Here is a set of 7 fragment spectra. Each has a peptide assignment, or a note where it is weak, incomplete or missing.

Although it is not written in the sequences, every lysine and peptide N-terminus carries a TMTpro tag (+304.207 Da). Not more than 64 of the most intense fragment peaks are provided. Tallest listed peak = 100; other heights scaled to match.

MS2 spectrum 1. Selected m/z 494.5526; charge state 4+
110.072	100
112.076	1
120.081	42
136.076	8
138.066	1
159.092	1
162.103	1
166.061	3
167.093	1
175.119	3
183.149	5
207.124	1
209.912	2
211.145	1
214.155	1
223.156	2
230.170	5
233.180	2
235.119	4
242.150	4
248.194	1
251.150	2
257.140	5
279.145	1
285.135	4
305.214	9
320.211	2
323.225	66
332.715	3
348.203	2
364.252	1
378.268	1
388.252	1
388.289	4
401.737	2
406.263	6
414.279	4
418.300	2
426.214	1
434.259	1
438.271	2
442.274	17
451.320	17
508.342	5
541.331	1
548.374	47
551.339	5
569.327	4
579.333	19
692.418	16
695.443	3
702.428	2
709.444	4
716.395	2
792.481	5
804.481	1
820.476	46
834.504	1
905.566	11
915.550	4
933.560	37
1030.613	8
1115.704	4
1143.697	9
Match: HHLQIPIHFPK (0.99)
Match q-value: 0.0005; Precursor neutral mass: 1974.181 Da; Residues whose order the peaks leave open: none
Assigned peaks:
110.072	100	imm H
112.076	1	?
120.081	42	imm F
136.076	8	?
138.066	1	?
159.092	1	?
162.103	1	?
166.061	3	?
167.093	1	?
175.119	3	?
183.149	5	internal IP-CO
207.124	1	?
209.912	2	?
211.145	1	internal IP
214.155	1	internal LQ-CO
223.156	2	internal HL-CO
230.170	5	?
233.180	2	?
235.119	4	?
242.150	4	internal LQ
248.194	1	?
251.150	2	internal HL
257.140	5	internal HF-CO
279.145	1	?
285.135	4	internal HF
305.214	9	tag ion
320.211	2	?
323.225	66	?
332.715	3	?
348.203	2	internal PIH
364.252	1	?
378.268	1	?
388.252	1	?
388.289	4	?
401.737	2	b4-H2O 2+
406.263	6	?
414.279	4	a1
418.300	2	?
426.214	1	?
434.259	1	?
438.271	2	?
442.274	17	b1
451.320	17	y1
508.342	5	?
541.331	1	?
548.374	47	y2
551.339	5	a2
569.327	4	?
579.333	19	b2
692.418	16	b3
695.443	3	y3
702.428	2	?
709.444	4	?
716.395	2	?
792.481	5	a4
804.481	1	?
820.476	46	b4
834.504	1	?
905.566	11	a5
915.550	4	b5-H2O
933.560	37	b5
1030.613	8	b6
1115.704	4	a7
1143.697	9	b7

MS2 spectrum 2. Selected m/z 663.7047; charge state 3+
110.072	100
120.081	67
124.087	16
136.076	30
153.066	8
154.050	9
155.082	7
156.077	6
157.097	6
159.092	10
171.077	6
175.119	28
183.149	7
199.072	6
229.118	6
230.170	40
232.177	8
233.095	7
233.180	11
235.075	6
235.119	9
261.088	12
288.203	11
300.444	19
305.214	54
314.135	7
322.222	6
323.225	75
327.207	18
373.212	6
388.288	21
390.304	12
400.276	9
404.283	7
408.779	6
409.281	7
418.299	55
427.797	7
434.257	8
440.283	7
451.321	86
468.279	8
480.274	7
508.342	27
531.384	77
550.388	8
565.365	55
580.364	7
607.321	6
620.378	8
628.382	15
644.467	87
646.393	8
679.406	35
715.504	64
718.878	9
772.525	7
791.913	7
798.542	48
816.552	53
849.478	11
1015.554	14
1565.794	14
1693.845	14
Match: LLLATMESM[Oxidation]NGGK (0.65) or LLLATM[Oxidation]ESMNGGK (0.35)
The fragments leave the site open.
Precursor neutral mass: 1988.092 Da
Assigned peaks for the first candidate:
110.072	100	?
120.081	67	?
124.087	16	?
136.076	30	?
153.066	8	?
154.050	9	?
155.082	7	?
156.077	6	?
157.097	6	?
159.092	10	?
171.077	6	?
175.119	28	?
183.149	7	?
199.072	6	?
229.118	6	?
230.170	40	?
232.177	8	?
233.095	7	internal TM
233.180	11	?
235.075	6	internal SM[Oxidation]
235.119	9	?
261.088	12	?
288.203	11	?
300.444	19	?
305.214	54	tag ion
314.135	7	?
322.222	6	?
323.225	75	?
327.207	18	?
373.212	6	?
388.288	21	?
390.304	12	a1
400.276	9	?
404.283	7	?
408.779	6	?
409.281	7	?
418.299	55	b1
427.797	7	?
434.257	8	?
440.283	7	?
451.321	86	y1
468.279	8	?
480.274	7	?
508.342	27	y2
531.384	77	b2
550.388	8	?
565.365	55	y3
580.364	7	?
607.321	6	?
620.378	8	?
628.382	15	?
644.467	87	b3
646.393	8	?
679.406	35	y4
715.504	64	b4
718.878	9	?
772.525	7	?
791.913	7	?
798.542	48	b5-H2O
816.552	53	b5
849.478	11	y6-CH4SO
1015.554	14	?
1565.794	14	?
1693.845	14	?

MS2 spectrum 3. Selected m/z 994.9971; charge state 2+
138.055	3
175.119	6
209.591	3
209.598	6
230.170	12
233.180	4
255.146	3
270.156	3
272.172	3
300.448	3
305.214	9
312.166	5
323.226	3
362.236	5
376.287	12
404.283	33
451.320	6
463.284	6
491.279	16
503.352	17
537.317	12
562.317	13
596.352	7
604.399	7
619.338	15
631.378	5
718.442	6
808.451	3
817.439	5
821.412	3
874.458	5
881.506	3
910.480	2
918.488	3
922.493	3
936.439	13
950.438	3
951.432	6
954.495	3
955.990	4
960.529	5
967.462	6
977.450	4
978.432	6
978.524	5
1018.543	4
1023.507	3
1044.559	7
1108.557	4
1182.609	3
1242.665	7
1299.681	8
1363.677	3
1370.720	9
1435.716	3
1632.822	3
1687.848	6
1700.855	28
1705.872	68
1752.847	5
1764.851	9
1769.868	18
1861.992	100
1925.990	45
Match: GEAGPTGPM[Oxidation]GAM[Oxidation]GPLGPR (0.90)
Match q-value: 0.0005; Precursor neutral mass: 1987.980 Da; Residues whose order the peaks leave open: P5-T6, P8-M12, G13-G16
Assigned peaks:
138.055	3	?
175.119	6	y1
209.591	3	?
209.598	6	?
230.170	12	?
233.180	4	?
255.146	3	y2-NH3
270.156	3	?
272.172	3	y2
300.448	3	?
305.214	9	tag ion
312.166	5	y3-NH3
323.226	3	?
362.236	5	b1
376.287	12	?
404.283	33	?
451.320	6	?
463.284	6	a2
491.279	16	b2
503.352	17	?
537.317	12	?
562.317	13	b3
596.352	7	y6
604.399	7	?
619.338	15	b4
631.378	5	?
718.442	6	?
808.451	3	?
817.439	5	b6
821.412	3	?
874.458	5	b7
881.506	3	?
910.480	2	?
918.488	3	?
922.493	3	?
936.439	13	?
950.438	3	?
951.432	6	?
954.495	3	?
955.990	4	?
960.529	5	?
967.462	6	?
977.450	4	?
978.432	6	?
978.524	5	?
1018.543	4	?
1023.507	3	?
1044.559	7	?
1108.557	4	y12-CH4SO
1182.609	3	b11-CH4SO
1242.665	7	?
1299.681	8	?
1363.677	3	y15-CH4SO
1370.720	9	?
1435.716	3	?
1632.822	3	?
1687.848	6	?
1700.855	28	?
1705.872	68	?
1752.847	5	?
1764.851	9	?
1769.868	18	?
1861.992	100	?
1925.990	45	?

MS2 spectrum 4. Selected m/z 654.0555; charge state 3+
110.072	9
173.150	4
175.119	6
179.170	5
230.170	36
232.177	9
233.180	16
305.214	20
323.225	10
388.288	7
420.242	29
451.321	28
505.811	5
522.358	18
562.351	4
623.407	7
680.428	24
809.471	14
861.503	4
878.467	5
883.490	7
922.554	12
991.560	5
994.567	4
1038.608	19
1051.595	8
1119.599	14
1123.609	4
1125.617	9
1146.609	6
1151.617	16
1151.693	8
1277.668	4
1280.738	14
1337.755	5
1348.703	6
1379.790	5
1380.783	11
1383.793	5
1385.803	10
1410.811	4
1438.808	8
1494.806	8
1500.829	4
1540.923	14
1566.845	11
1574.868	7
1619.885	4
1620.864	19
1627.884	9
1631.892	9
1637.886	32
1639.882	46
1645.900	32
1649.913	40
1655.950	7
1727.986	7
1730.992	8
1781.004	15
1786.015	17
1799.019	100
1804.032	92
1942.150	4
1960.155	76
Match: DGKELEGTAK (0.99)
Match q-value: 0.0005; Precursor neutral mass: 1959.145 Da; Residues whose order the peaks leave open: G2-K3
Assigned peaks:
110.072	9	?
173.150	4	?
175.119	6	?
179.170	5	?
230.170	36	?
232.177	9	?
233.180	16	?
305.214	20	tag ion
323.225	10	?
388.288	7	?
420.242	29	b1
451.321	28	y1
505.811	5	?
522.358	18	y2
562.351	4	?
623.407	7	y3
680.428	24	y4
809.471	14	y5
861.503	4	?
878.467	5	?
883.490	7	?
922.554	12	y6
991.560	5	?
994.567	4	?
1038.608	19	b4
1051.595	8	y7
1119.599	14	?
1123.609	4	?
1125.617	9	?
1146.609	6	?
1151.617	16	?
1151.693	8	b5
1277.668	4	?
1280.738	14	b6
1337.755	5	b7
1348.703	6	?
1379.790	5	?
1380.783	11	?
1383.793	5	?
1385.803	10	?
1410.811	4	a8
1438.808	8	b8
1494.806	8	?
1500.829	4	?
1540.923	14	y9
1566.845	11	?
1574.868	7	?
1619.885	4	?
1620.864	19	?
1627.884	9	?
1631.892	9	?
1637.886	32	?
1639.882	46	?
1645.900	32	?
1649.913	40	?
1655.950	7	?
1727.986	7	?
1730.992	8	?
1781.004	15	?
1786.015	17	?
1799.019	100	?
1804.032	92	?
1942.150	4	?
1960.155	76	parent

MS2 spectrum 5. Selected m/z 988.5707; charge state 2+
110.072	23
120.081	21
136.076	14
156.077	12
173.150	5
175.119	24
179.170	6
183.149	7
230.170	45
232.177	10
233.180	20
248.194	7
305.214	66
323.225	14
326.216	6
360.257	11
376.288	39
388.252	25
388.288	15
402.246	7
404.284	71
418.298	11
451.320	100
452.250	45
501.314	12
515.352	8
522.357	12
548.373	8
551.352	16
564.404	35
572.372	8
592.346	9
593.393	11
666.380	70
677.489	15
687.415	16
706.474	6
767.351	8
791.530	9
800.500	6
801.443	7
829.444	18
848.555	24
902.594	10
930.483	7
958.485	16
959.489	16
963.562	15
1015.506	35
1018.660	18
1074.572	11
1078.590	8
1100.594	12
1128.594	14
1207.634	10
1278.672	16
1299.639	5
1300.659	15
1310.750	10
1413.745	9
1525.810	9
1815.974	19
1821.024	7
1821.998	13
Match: VFDYEGLGNLLK (0.99)
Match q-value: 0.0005; Precursor neutral mass: 1975.127 Da; Residues whose order the peaks leave open: none
Assigned peaks:
110.072	23	?
120.081	21	imm F
136.076	14	imm Y
156.077	12	?
173.150	5	?
175.119	24	?
179.170	6	?
183.149	7	?
230.170	45	?
232.177	10	?
233.180	20	?
248.194	7	?
305.214	66	tag ion
323.225	14	?
326.216	6	?
360.257	11	?
376.288	39	a1
388.252	25	?
388.288	15	?
402.246	7	?
404.284	71	b1
418.298	11	?
451.320	100	y1
452.250	45	?
501.314	12	y7-NH3 2+
515.352	8	?
522.357	12	?
548.373	8	?
551.352	16	b2
564.404	35	y2
572.372	8	?
592.346	9	?
593.393	11	?
666.380	70	b3
677.489	15	y3
687.415	16	?
706.474	6	?
767.351	8	?
791.530	9	y4
800.500	6	?
801.443	7	a4
829.444	18	b4
848.555	24	y5
902.594	10	?
930.483	7	?
958.485	16	b5
959.489	16	b5 isotope
963.562	15	?
1015.506	35	b6
1018.660	18	y7
1074.572	11	?
1078.590	8	?
1100.594	12	a7
1128.594	14	b7
1207.634	10	?
1278.672	16	?
1299.639	5	?
1300.659	15	?
1310.750	10	?
1413.745	9	?
1525.810	9	?
1815.974	19	?
1821.024	7	?
1821.998	13	?

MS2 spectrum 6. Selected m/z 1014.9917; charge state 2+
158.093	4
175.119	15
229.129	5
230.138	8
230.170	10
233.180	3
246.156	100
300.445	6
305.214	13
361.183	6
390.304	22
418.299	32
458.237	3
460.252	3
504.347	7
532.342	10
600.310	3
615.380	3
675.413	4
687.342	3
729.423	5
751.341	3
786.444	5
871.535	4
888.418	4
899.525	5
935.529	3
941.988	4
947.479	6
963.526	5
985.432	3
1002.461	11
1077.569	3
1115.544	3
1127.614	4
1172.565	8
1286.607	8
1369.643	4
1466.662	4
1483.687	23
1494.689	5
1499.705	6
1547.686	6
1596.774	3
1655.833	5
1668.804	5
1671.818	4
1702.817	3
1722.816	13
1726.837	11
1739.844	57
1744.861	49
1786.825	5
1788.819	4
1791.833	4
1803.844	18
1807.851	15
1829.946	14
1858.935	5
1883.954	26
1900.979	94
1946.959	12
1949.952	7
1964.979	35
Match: INM[Oxidation]NGINNSSGM[Oxidation]VDAR (0.99)
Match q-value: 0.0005; Precursor neutral mass: 2027.969 Da; Residues whose order the peaks leave open: M3-I6, N8-S9, S10-M12
Assigned peaks:
158.093	4	y1-NH3
175.119	15	y1
229.129	5	y2-NH3
230.138	8	?
230.170	10	?
233.180	3	?
246.156	100	y2
300.445	6	?
305.214	13	tag ion
361.183	6	y3
390.304	22	a1
418.299	32	b1
458.237	3	?
460.252	3	y4
504.347	7	a2
532.342	10	b2
600.310	3	y6-CH4SO
615.380	3	b3-CH4SO
675.413	4	?
687.342	3	y7-CH4SO
729.423	5	b4-CH4SO
751.341	3	y7
786.444	5	b5-CH4SO
871.535	4	?
888.418	4	y9-CH4SO
899.525	5	b6-CH4SO
935.529	3	a6
941.988	4	?
947.479	6	?
963.526	5	b6
985.432	3	?
1002.461	11	y10-CH4SO
1077.569	3	b7
1115.544	3	y11-CH4SO
1127.614	4	b8-CH4SO
1172.565	8	y12-CH4SO
1286.607	8	y13-CH4SO
1369.643	4	?
1466.662	4	?
1483.687	23	?
1494.689	5	?
1499.705	6	?
1547.686	6	y15-CH4SO
1596.774	3	?
1655.833	5	?
1668.804	5	b13
1671.818	4	?
1702.817	3	?
1722.816	13	?
1726.837	11	?
1739.844	57	?
1744.861	49	?
1786.825	5	?
1788.819	4	?
1791.833	4	?
1803.844	18	?
1807.851	15	?
1829.946	14	?
1858.935	5	?
1883.954	26	?
1900.979	94	?
1946.959	12	?
1949.952	7	?
1964.979	35	?

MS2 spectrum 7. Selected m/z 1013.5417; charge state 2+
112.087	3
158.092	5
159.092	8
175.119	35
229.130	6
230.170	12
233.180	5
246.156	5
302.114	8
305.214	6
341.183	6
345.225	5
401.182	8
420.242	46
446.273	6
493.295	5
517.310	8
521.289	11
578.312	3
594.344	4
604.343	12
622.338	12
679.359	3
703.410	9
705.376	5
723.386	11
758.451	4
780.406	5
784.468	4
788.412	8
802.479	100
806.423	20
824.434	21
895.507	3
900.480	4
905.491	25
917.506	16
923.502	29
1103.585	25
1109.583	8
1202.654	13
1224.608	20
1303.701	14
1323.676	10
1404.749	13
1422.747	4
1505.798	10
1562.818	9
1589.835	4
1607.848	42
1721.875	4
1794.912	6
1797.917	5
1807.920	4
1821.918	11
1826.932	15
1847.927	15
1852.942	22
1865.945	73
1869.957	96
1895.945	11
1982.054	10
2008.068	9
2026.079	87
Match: DTTTTVWDVVSATVAR (0.99)
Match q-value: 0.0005; Precursor neutral mass: 2025.069 Da; Residues whose order the peaks leave open: none
Assigned peaks:
112.087	3	imm R-NH3
158.092	5	y1-NH3
159.092	8	imm W
175.119	35	y1
229.130	6	y2-NH3
230.170	12	?
233.180	5	?
246.156	5	y2
302.114	8	internal WD
305.214	6	tag ion
341.183	6	?
345.225	5	y3
401.182	8	internal VWD
420.242	46	b1
446.273	6	y4
493.295	5	a2
517.310	8	y5
521.289	11	b2
578.312	3	?
594.344	4	a3
604.343	12	y6
622.338	12	b3
679.359	3	?
703.410	9	y7
705.376	5	b4-H2O
723.386	11	b4
758.451	4	?
780.406	5	?
784.468	4	y8-H2O
788.412	8	?
802.479	100	y8
806.423	20	b5-H2O
824.434	21	b5
895.507	3	a6
900.480	4	y9-NH3
905.491	25	b6-H2O
917.506	16	y9
923.502	29	b6
1103.585	25	y10
1109.583	8	b7
1202.654	13	y11
1224.608	20	b8
1303.701	14	y12
1323.676	10	b9
1404.749	13	y13
1422.747	4	b10
1505.798	10	y14
1562.818	9	b12-H2O
1589.835	4	?
1607.848	42	?
1721.875	4	?
1794.912	6	?
1797.917	5	?
1807.920	4	?
1821.918	11	?
1826.932	15	?
1847.927	15	?
1852.942	22	?
1865.945	73	?
1869.957	96	?
1895.945	11	?
1982.054	10	?
2008.068	9	?
2026.079	87	parent

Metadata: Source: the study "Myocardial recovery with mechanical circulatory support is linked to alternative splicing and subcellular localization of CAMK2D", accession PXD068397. This sample is of Homo sapiens origin. Proteins were cut into peptides with trypsin. The peptides were measured on Q Exactive HF-X. Charge deconvolution was applied to those fragments whose charge was readable.